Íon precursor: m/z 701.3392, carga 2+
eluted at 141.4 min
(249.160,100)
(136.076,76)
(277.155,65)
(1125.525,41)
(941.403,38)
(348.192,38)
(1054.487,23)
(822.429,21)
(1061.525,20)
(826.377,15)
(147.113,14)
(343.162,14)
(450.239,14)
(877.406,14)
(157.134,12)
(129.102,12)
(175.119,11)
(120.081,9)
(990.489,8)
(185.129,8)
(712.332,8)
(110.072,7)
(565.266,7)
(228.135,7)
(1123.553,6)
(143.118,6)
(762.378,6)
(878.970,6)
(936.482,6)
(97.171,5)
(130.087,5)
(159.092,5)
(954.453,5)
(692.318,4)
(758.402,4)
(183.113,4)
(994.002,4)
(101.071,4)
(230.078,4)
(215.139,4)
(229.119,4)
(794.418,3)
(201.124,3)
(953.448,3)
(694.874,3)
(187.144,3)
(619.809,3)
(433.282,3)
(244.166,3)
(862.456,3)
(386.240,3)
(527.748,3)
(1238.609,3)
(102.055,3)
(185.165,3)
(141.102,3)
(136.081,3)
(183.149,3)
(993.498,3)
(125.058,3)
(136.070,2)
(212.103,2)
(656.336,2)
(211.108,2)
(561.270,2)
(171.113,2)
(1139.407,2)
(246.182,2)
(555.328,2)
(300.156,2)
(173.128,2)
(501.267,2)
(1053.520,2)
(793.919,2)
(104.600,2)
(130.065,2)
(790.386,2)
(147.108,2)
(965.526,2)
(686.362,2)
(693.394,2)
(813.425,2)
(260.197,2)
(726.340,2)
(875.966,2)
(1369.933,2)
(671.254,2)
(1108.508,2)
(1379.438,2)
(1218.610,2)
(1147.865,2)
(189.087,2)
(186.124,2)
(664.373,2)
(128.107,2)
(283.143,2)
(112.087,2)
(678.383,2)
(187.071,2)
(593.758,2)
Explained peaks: 147.11 y1 +K, 246.18 y2 +V, 450.24 y4 +GM[Oxidation], 565.27 y5 +D, 712.33 y6 +F, 826.38 y7 +N, 941.40 y8 +D, 1054.49 y9 +L, 527.75 y9 2+, 1125.53 y10 +A, 1238.61 y11 +L, 619.81 y11 2+, 277.16 b2 +YL, 348.19 b3 +A, 129.10 y1-H2O, 130.09 y1-NH3, 386.24 y4-CH4SO, 501.27 y5-CH4SO, 762.38 y7-CH4SO, 877.41 y8-CH4SO, 990.49 y9-CH4SO, 1061.53 y10-CH4SO, 1108.51 y10-NH3, 249.16 a2, 157.13 int(LA-CO), 185.13 int(LA), 201.12 int(LD-CO), 229.12 int(LD), 230.08 int(DN), 300.16 int(ALD), 343.16 int(LDN), 120.08 immonium F, 136.08 immonium Y
What it could be:
1. YLALDNFDGM[Oxidation]VK: 0.99
PTMs: oxidation on M10
Formula: C63H96N14O20S
Theoretical neutral mass: 1400.6646 Da
Mass error: -0.5 ppm
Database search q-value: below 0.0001
Precursor neutral mass: 1400.664 Da
Order not fixed by the main ion series: G9-M10

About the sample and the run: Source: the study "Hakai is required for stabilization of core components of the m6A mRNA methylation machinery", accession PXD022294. Species of origin: Drosophila melanogaster. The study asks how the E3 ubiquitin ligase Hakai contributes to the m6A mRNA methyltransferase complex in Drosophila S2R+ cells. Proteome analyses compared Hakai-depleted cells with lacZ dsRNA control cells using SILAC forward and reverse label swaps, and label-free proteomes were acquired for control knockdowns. Experimental condition: strain: S2R+; material: cells; genotype: control knockdown (lacZ dsRNA). The proteins underwent trypsin digestion. The spectra come from Q Exactive Plus, and fragmentation was by HCD.